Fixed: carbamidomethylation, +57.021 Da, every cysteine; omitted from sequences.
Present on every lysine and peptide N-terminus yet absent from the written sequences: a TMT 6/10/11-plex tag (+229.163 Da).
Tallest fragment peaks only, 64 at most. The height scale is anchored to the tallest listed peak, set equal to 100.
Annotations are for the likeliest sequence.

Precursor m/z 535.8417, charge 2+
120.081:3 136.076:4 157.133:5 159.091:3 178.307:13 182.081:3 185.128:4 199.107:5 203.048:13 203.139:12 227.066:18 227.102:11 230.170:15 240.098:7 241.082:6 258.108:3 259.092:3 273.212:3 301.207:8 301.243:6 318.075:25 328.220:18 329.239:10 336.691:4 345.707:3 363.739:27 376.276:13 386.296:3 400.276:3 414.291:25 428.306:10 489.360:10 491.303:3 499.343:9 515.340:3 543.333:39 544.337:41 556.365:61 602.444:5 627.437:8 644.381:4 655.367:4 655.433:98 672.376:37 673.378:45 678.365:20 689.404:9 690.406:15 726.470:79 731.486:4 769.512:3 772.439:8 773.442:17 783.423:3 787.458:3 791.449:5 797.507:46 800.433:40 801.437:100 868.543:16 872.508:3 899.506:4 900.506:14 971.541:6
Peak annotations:
  185.128 y2-H2O
  203.139 y2
  230.170 intact tag
  301.243 a1
  329.239 b1
  428.306 b2
  499.343 b3
  556.365 b4
  627.437 a5
  655.433 b5
  726.470 b6
  769.512 a7
  797.507 b7
  868.543 b8
Peptide matches:
1. VVAGVAAALA | 99%
PTMs: only the fixed ones
Molecular formula: C46[13C]4H88N11[15N]O13
Monoisotopic mass: 1069.6698 Da
Mass error: -0.9 ppm
Matched intensity: 36%
Bond coverage: 8 of 9
Neutral mass: 1069.669 Da
Specificity: one end was not made by the enzyme
Residues whose order the peaks leave open: L9-A10

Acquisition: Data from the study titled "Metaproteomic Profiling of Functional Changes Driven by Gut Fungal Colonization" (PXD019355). The sample derives from Mus musculus. Jejunal tissue lysed by bead-beating, trypsin digested, TMT 6-plex labelled, C18 nanoLC 120 min gradient, Orbitrap Fusion Lumos with MS2 and MS3 (SPS) acquisition. Protein digestion was performed with trypsin. The measurements used Orbitrap Fusion Lumos as the mass spectrometer and HCD for fragmentation.